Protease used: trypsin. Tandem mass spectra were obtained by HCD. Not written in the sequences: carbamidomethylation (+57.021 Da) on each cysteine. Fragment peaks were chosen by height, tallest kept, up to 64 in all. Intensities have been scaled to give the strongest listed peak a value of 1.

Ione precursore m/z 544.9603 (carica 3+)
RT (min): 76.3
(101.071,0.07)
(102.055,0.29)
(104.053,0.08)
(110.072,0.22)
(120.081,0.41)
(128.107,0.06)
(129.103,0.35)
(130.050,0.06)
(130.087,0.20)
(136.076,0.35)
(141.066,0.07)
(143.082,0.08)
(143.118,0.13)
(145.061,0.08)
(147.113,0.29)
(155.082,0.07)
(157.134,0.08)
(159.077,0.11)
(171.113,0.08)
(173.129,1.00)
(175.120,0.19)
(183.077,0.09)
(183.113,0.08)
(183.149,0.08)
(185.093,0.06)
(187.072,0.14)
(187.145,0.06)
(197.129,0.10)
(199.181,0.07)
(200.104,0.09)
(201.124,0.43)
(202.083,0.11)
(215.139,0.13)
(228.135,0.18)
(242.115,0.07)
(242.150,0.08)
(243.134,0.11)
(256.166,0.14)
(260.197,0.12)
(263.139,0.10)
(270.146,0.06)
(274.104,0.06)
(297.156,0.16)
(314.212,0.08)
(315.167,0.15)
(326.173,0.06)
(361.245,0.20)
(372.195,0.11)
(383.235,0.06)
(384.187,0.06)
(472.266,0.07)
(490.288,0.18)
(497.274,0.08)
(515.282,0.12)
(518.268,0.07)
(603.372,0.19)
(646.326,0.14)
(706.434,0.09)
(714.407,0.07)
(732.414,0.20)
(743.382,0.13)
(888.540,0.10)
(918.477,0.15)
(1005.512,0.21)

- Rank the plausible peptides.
  SILNSLSGEELETLK, 0.99

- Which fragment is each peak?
  - 102.06: immonium E
- 129.10: y1-18
- 130.09: y1-17
- 147.11: y1
- 173.13: a2
- 183.11: b2-18
- 201.12: b2
- 260.20: y2
- 274.10: int SGE
- 297.16: int LNS-18
- 314.21: b3
- 315.17: int LNS
- 361.25: y3
- 490.29: y4
- 497.27: b5-18
- 515.28: b5
- 603.37: y5
- 714.41: y6-18
- 732.41: y6
- 918.48: y8
- 1005.51: y9

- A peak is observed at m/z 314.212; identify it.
  At m/z 314.212: b3, corresponding to the first 3 residues (SIL), charge 1+.